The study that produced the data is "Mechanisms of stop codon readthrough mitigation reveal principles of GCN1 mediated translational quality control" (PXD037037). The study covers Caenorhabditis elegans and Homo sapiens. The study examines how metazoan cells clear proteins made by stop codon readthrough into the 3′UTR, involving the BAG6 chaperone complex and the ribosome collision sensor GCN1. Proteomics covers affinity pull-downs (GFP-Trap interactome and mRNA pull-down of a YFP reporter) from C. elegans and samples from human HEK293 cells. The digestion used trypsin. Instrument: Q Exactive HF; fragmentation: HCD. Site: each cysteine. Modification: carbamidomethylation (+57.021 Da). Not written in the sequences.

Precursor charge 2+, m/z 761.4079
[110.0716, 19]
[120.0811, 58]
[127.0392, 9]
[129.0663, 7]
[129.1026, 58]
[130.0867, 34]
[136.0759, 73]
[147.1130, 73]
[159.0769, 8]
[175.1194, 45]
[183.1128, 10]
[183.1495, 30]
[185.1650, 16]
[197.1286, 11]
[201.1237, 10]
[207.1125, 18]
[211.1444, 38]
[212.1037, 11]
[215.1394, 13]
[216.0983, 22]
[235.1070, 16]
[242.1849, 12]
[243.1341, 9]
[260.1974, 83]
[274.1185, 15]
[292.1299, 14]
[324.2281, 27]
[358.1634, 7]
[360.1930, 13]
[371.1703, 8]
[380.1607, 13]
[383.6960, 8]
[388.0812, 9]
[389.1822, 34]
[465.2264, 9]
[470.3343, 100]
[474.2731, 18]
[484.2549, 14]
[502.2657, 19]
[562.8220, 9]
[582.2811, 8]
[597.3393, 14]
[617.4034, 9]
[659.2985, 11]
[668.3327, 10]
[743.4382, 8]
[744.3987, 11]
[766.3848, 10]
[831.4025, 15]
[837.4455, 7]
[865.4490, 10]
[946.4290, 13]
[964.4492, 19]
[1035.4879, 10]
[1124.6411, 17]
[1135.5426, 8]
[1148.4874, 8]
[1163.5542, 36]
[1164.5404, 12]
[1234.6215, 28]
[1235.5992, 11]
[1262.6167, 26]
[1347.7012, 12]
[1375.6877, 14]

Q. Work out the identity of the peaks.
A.
y1: 147.1130
y2: 260.1974
y10: 1124.6411
y10++: 562.8220
b2: 235.1070
b8: 964.4492
b9: 1035.4879
b10: 1163.5542
b10++: 582.2811
b11: 1262.6167
b12: 1375.6877
y1-H2O: 129.1026
y1-NH3: 130.0867
y2-H2O: 242.1849
b3-H2O: 380.1607
b7-H2O: 831.4025
b8-H2O: 946.4290
a2: 207.1125
a11: 1234.6215
a12: 1347.7012
F immonium: 120.0811
Y immonium: 136.0759

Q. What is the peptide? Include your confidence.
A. FSYPTRPDAQVLK
Probability correct: 0.99